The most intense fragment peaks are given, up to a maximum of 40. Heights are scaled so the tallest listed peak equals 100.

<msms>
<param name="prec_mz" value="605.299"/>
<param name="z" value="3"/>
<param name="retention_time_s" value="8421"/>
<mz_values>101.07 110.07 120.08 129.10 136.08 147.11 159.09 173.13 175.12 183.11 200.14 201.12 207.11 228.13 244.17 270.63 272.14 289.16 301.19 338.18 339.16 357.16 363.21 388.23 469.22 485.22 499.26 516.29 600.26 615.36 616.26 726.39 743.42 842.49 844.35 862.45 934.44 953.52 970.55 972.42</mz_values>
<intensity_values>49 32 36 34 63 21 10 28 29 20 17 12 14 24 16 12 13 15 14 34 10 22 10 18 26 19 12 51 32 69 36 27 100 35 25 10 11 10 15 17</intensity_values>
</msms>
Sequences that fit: {"TVHMM[+15.9949]PMQVQVQVNR": 0.50, "TVHM[+15.9949]MPMQVQVQVNR": 0.45}
The peaks do not settle the modification site.
Assigned peaks (top candidate): 101.07 (Imm-Q), 110.07 (Imm-H), 173.13 (a2), 175.12 (y1), 183.11 (b2-H2O), 200.14 (internal QV-CO), 201.12 (b2), 228.13 (internal QV), 272.14 (y2-NH3), 289.16 (y2), 338.18 (b3), 357.16 (b6(2+)), 388.23 (y3), 469.22 (b4), 499.26 (y4-NH3), 516.29 (y4), 615.36 (y5), 616.26 (b5), 726.39 (y6-NH3), 743.42 (y6), 842.49 (y7), 844.35 (b7), 953.52 (y8-NH3), 970.55 (y8), 972.42 (b8)

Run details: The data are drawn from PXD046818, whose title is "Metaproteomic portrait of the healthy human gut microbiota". Sample conditions: organism: human gut metagenome; material: feces; clinical group: healthy. Proteolysis: trypsin. Precursors were fragmented using HCD; instrument: orbitrap.